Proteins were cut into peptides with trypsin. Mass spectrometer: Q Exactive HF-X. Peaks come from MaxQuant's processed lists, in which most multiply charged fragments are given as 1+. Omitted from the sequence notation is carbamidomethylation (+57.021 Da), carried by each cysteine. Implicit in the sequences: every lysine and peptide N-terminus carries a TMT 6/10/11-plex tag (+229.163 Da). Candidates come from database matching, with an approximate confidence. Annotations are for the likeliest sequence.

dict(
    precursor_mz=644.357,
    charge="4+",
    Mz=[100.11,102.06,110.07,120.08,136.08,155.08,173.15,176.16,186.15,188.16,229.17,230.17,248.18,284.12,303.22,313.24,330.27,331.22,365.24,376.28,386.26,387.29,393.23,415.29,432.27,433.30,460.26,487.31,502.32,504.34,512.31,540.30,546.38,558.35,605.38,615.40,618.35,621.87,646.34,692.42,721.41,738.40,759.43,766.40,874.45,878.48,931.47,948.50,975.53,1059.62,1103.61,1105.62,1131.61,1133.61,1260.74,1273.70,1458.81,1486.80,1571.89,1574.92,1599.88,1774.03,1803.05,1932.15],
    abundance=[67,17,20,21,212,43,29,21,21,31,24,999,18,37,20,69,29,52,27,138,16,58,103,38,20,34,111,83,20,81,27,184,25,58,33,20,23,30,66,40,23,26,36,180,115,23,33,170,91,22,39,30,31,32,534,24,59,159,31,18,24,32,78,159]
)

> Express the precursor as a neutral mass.
A neutral mass of 2573.399 Da follows from (m/z − 1.00728) × 4.

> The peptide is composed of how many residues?
The peptide is 16 residues long.

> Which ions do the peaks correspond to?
{"imm E": 102.06, "imm F": 120.08, "imm Y": 136.08, "intact tag": 230.17, "internal-PGE": 284.12, "a1": 365.24, "y1": 376.28, "b1": 393.23, "y2-NH3": 487.31, "y2": 504.34, "a2": 512.31, "b2": 540.30, "internal-AEK": 558.35, "y3": 605.38, "y4": 692.42, "internal-YAEK": 721.41, "a4": 738.40, "b4": 766.40, "y6": 878.48, "y7": 975.53, "a8": 1458.81, "b8": 1486.80, "a9": 1571.89, "y10": 1574.92, "b9": 1599.88}

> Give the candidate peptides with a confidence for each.
YFPEYAEKIPGESTQK, almost certain, 99%

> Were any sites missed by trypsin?
The number of missed sites is 1: after K8.

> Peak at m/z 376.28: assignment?
The signal at m/z 376.28 is annotated y1: the last residue (K), charge 1+.

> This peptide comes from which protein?
Omega-amidase NIT2 (NIT2, Q9NQR4), residues 53 to 68.

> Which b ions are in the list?
b1, b2, b4, b8 and b9.